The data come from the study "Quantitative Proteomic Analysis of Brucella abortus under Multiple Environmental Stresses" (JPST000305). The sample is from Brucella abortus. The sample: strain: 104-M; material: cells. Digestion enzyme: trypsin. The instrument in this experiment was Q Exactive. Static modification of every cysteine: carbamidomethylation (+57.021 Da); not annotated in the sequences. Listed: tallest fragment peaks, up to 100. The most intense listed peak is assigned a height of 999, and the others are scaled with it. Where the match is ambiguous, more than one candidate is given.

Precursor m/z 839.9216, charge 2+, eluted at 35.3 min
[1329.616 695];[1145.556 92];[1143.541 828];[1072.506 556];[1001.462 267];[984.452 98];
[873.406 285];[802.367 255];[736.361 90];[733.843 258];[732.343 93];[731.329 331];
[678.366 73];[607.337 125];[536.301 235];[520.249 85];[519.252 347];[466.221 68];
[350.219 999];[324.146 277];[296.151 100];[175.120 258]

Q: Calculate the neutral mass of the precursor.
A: Applying (m/z − 1.00728) × 2 yields 1677.829 Da.

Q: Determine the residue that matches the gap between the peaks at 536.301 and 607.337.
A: gap=71.036; residue=alanine (A); residue mass=71.037

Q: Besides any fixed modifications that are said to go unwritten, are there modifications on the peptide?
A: No, none.

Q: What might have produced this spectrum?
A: VIHWAAQAAPDTQDR
Confidence: 99%

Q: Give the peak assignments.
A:
  175.120 y1
  519.252 y4
  731.329 y6
  802.367 y7
  873.406 y8
  1001.462 y9
  1072.506 y10
  1143.541 y11
  1329.616 y12
  733.843 y13^2
  350.219 b3
  536.301 b4
  607.337 b5
  678.366 b6
  984.452 y9-NH3
  296.151 internal HW-CO
  324.146 internal HW
  466.221 internal HWAA

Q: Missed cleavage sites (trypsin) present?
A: No missed cleavages.

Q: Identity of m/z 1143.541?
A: What appears at m/z 1143.541 is y11, namely the last 11 residues (AAQAAPDTQDR), charge 1+.

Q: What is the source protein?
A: Hypothetical FrnE (BruAb2_0647, Q577X6), residues 107 to 121.